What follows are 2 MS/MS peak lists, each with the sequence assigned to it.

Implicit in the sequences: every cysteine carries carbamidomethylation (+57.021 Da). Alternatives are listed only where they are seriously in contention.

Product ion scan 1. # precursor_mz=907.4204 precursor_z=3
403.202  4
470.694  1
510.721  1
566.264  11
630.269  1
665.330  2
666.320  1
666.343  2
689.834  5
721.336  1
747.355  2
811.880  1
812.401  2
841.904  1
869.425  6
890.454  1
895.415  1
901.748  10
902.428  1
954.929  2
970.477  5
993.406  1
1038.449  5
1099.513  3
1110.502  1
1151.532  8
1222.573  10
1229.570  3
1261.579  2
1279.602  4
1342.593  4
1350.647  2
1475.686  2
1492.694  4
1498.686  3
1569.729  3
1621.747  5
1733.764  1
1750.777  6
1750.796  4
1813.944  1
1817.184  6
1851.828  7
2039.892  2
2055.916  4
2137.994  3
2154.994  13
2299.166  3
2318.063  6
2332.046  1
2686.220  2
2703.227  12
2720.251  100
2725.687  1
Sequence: NMKDEGFNITAGVDEETGFVYGGNR (prob. 0.90)
Calculated monoisotopic mass: 2719.2184 Da
Backbone bonds with an ion: 8 of 24
Neutral mass: 2719.239 Da
Fragment assignments:
403.202: y4+
566.264: y5+
665.330: y6+
812.401: y7+
869.425: y8+
901.748: parent-NH3+++
954.929: b18++
970.477: y9+
1099.513: y10+
1229.570: y23-NH3++
1261.579: b12-NH3+
1475.686: b14-NH3+
1492.694: b14+
1621.747: b15+
1733.764: b16-NH3+
1750.777: b16+
1851.828: b17+
2055.916: b19+
2137.994: b20-NH3+
2154.994: b20+
2318.063: b21+
2720.251: parent+

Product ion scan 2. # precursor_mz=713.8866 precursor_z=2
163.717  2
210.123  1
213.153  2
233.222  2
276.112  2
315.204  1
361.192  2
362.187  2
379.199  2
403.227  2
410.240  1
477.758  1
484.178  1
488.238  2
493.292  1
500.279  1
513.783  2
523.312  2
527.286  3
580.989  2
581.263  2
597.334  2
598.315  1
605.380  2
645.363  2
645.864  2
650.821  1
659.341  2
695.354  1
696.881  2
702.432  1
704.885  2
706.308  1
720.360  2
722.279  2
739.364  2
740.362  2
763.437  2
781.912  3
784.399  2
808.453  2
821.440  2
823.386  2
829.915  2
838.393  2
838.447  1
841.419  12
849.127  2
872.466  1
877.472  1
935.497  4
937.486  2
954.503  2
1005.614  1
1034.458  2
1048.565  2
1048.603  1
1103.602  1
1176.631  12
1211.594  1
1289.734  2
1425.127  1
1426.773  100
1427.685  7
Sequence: HLQIIYEINQR (prob. 0.90)
Calculated monoisotopic mass: 1425.7728 Da
Backbone bonds with an ion: 6 of 10
Neutral mass: 1425.759 Da
Fragment assignments:
361.192: b3-H2O+
362.187: b3-NH3+
605.380: b5+
645.363: y10++
645.864: y10++ iso1
659.341: y5+
704.885: parent-H2O++
935.497: y7+
1048.565: y8+
1176.631: y9+
1289.734: y10+
1426.773: parent+

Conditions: Taxonomy: Homo sapiens. The digest was prepared with trypsin. Tandem mass spectra were obtained on timsTOF Pro by means of CID fragmentation.